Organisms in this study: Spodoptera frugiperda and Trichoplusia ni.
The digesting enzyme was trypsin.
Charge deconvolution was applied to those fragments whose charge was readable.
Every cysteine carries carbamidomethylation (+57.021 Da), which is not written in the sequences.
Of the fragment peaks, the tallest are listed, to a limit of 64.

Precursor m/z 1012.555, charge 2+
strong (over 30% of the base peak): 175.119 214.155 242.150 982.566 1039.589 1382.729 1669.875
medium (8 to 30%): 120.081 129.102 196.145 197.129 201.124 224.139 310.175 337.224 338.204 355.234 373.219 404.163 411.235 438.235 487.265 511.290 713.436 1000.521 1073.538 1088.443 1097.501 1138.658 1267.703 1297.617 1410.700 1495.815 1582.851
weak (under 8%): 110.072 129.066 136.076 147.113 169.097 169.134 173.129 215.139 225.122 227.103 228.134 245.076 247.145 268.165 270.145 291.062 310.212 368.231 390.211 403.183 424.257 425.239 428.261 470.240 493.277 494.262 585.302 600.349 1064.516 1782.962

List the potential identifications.
QIISSIDEVGPTALLNPTR
Probability correct: 0.99

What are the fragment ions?
175.119: y1, 373.219: y3, 487.265: y4, 600.349: y5, 713.436: y6, 982.566: y9, 1039.589: y10, 1138.658: y11, 1267.703: y12, 1382.729: y13, 1495.815: y14, 1582.851: y15, 1669.875: y16, 1782.962: y17, 242.150: b2, 355.234: b3, 470.240: y4-NH3, 224.139: b2-H2O, 225.122: b2-NH3, 337.224: b3-H2O, 338.204: b3-NH3, 424.257: b4-H2O, 425.239: b4-NH3, 511.290: b5-H2O, 214.155: a2, 173.129: internal IS-CO, 201.124: internal IS, 228.134: internal LN, 245.076: internal DE, 270.145: internal PTA, 403.183: internal SSID

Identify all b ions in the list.
b2 and b3.

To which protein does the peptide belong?
LOW QUALITY PROTEIN: protein ELYS (LOC118272375, A0A9R0F7Q0, Spodoptera frugiperda), residues 515 to 533 (not unique: other genes encoding it, 1).

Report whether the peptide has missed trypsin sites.
None were missed.

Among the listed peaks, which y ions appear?
y1, y3, y4, y5, y6, y9, y10, y11, y12, y13, y14, y15, y16 and y17.